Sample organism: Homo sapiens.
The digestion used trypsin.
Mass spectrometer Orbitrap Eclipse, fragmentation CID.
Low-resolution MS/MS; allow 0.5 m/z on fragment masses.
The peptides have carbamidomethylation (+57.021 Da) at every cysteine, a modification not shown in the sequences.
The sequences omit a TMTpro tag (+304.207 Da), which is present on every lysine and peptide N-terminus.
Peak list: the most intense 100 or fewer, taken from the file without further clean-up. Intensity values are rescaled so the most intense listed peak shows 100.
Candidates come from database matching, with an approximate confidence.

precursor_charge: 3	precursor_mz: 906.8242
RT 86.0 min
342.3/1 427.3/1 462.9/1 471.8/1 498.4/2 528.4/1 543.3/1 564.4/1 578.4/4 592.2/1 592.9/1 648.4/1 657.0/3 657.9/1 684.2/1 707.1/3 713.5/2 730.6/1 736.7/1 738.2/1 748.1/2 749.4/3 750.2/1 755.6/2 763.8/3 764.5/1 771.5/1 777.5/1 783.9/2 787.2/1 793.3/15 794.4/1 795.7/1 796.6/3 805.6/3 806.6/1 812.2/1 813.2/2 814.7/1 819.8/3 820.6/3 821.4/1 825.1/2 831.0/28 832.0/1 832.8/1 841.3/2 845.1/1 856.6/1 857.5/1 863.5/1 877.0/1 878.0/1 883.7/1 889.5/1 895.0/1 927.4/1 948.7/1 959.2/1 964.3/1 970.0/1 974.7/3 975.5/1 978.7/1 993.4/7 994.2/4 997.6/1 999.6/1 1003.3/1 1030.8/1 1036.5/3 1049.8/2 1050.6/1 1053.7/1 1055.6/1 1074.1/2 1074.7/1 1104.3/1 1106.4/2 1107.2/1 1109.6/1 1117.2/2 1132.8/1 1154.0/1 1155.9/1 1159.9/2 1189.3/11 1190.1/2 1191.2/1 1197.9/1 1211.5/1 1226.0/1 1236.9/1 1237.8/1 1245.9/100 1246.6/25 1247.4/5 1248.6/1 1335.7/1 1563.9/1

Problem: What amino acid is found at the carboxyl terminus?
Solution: L/I, leucine or isoleucine.

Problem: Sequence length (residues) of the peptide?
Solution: A total of 23 residues.

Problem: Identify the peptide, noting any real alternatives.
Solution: GHLQIAACPNQDPLQGTTGLIPL
Estimated probability: 0.99

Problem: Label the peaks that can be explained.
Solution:
1245.9: b21 2+
1189.3: b20 2+
578.4: b8 2+
974.7: b15 2+
796.6: b12-H2O 2+
805.6: b12 2+
748.1: b11 2+
498.4: b7 2+

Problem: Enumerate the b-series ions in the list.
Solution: b7, b8, b11, b12, b15, b20 and b21.

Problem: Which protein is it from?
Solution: Superoxide dismutase [Mn], mitochondrial (SOD2, P04179), residues 157 to 179.

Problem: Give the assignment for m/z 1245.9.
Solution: It is b21 2+ at m/z 1245.9: the first 21 residues (GHLQIAACPNQDPLQGTTGLI), charge 2+.